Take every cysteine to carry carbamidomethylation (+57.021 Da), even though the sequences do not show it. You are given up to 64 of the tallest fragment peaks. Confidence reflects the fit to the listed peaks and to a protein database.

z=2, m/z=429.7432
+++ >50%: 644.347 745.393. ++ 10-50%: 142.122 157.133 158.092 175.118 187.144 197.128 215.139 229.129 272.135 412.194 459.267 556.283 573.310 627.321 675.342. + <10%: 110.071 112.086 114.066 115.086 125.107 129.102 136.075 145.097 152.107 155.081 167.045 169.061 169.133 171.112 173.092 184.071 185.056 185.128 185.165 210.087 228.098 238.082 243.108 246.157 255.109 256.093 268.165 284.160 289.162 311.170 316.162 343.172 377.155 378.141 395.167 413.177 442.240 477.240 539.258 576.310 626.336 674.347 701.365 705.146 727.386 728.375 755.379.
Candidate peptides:
  LTANGLNR (99%)
Modified residues: none | Chemical formula: C35H63N13O12 | Theoretical neutral mass: 857.4719 Da | Error: -0.1 ppm | Share of listed intensity explained: 65% | Bond coverage: 6 of 7 | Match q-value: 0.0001 | Protein's organism: Flavobacterium johnsoniae
Fragment ions:
175.118: y1
289.162: y2
459.267: y4
573.310: y5
644.347: y6
745.393: y7
215.139: b2
158.092: y1-NH3
272.135: y2-NH3
442.240: y4-NH3
556.283: y5-NH3
627.321: y6-NH3
727.386: y7-H2O
197.128: b2-H2O
268.165: b3-H2O
187.144: a2
145.097: TA-CO internal
155.081: TA-H2O internal
171.112: GL internal
173.092: TA internal
243.108: ANG internal
112.086: imm. R-NH3

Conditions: Derived from Flavobacterium johnsoniae UW101. Conditions of this sample: strain: UW101; extract: SDS-PAGE gel bands, trypsin digest. The sample was digested using trypsin. MS instrument: Orbitrap Fusion Lumos.